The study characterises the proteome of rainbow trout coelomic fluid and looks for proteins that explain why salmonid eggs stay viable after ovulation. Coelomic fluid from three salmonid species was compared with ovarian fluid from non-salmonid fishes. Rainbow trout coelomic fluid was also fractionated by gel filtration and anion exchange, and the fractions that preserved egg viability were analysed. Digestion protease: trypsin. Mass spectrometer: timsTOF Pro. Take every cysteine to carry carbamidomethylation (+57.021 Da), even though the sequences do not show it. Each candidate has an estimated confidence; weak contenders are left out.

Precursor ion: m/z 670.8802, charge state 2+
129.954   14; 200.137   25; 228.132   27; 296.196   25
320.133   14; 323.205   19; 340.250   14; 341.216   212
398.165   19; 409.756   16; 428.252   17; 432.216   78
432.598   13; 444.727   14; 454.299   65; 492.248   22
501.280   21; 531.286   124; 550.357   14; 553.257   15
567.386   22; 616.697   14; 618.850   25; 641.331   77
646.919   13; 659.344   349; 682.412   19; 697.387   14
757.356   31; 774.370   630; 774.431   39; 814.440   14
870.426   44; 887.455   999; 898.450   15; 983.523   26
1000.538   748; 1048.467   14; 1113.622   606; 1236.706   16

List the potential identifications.
NILILDQVQER
Posterior probability: 99%

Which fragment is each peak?
432.216  y3
531.286  y4
659.344  y5
774.370  y6
887.455  y7
1000.538  y8
1113.622  y9
228.132  b2
341.216  b3
454.299  b4
567.386  b5
682.412  b6
641.331  y5-H2O
870.426  y7-NH3
323.205  b3-H2O
550.357  b5-NH3
200.137  a2

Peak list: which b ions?
b2, b3, b4, b5 and b6.